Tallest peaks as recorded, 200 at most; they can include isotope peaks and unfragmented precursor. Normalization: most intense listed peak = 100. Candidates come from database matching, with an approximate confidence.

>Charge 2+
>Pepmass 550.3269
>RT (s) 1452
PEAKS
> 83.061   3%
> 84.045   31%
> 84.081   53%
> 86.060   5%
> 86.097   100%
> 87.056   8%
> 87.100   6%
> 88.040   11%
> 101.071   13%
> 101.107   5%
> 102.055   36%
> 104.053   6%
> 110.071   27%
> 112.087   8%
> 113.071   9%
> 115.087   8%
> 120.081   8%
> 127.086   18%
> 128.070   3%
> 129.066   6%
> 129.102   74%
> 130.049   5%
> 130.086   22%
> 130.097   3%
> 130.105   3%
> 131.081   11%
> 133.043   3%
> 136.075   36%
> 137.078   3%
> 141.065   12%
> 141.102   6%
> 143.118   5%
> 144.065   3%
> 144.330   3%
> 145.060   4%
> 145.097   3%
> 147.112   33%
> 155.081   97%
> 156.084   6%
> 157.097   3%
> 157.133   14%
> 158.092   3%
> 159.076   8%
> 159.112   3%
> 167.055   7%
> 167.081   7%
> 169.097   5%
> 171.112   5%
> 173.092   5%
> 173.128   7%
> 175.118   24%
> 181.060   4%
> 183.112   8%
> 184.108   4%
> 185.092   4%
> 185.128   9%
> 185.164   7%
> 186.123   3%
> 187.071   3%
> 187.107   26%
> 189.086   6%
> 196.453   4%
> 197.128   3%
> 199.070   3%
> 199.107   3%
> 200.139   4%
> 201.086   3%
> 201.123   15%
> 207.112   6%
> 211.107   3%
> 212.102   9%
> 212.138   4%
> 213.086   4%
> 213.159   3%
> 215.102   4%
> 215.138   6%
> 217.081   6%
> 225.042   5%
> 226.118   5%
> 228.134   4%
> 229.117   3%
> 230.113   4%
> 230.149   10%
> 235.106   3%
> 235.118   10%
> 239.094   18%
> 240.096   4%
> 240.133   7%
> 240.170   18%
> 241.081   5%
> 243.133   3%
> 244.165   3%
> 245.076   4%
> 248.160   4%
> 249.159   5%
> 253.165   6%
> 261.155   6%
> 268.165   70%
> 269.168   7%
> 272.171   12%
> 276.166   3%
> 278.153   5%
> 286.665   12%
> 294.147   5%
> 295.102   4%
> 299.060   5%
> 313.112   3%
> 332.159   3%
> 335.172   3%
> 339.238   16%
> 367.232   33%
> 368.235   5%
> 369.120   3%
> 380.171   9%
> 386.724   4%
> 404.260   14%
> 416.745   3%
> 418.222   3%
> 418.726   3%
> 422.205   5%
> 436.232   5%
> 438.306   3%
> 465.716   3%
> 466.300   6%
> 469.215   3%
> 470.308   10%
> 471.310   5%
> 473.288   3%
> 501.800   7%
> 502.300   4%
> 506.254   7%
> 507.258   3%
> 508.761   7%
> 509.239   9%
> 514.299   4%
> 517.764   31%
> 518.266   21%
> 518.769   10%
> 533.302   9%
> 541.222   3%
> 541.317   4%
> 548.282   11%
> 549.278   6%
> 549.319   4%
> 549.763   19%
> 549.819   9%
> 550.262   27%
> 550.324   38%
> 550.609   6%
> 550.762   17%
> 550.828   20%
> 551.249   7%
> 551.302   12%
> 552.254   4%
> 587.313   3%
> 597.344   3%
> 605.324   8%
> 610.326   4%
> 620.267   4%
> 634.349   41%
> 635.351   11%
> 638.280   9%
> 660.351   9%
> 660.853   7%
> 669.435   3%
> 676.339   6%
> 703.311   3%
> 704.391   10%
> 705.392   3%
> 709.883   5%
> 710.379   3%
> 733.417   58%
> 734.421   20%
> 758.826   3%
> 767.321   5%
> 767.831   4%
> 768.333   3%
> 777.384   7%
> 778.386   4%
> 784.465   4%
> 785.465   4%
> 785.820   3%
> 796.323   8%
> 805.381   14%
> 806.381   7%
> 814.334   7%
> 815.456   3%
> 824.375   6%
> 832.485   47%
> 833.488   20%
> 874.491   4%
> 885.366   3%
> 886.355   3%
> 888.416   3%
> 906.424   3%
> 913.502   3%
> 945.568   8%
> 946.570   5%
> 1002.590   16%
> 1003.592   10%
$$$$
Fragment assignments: 147.11 is y1 | 404.26 is y3 | 533.30 is y4 | 634.35 is y5 | 733.42 is y6 | 832.49 is y7 | 416.75 is y7++ | 945.57 is y8 | 473.29 is y8++ | 1002.59 is y9 | 501.80 is y9++ | 155.08 is b2 | 268.17 is b3 | 367.23 is b4 | 466.30 is b5 | 129.10 is y1-H2O | 130.09 is y1-NH3 | 815.46 is y7-NH3 | 127.09 is a2 | 240.17 is a3 | 339.24 is a4 | 438.31 is a5 | 541.32 is p-H2O++ | 550.32 is p++ | 143.12 is internal GI-CO | 171.11 is internal GI | 173.13 is internal VT-CO | 183.11 is internal VT-H2O | 185.16 is internal IV-CO | 201.12 is internal VT | 213.16 is internal IV | 84.05 is immonium E-H2O | 84.08 is immonium K-NH3 | 86.10 is immonium L/I | 101.11 is immonium K | 102.06 is immonium E | 112.09 is immonium R-NH3 | 87.10 is immonium L/I 13C | 156.08 is b2 13C | 269.17 is b3 13C | 368.24 is b4 13C | 502.30 is y9++ 13C | 550.83 is p++ 13C | 635.35 is y5 13C | 734.42 is y6 13C | 833.49 is y7 13C | 946.57 is y8 13C | 1003.59 is y9 13C
Proposed sequence: PGIVVTETRK
Match probability: 99%
Monoisotopic mass: 1098.6397 Da | Explained intensity: 51% | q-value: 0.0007 | Neutral mass: 1098.639 Da

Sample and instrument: Taxon: Sparus aurata. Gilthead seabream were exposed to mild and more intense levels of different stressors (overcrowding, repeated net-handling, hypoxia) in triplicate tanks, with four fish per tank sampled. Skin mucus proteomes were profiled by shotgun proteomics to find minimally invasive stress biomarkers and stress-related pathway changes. Sample details: material: skin mucus; treatment: hypoxia. Cleaved with trypsin. MS/MS acquired on Q Exactive.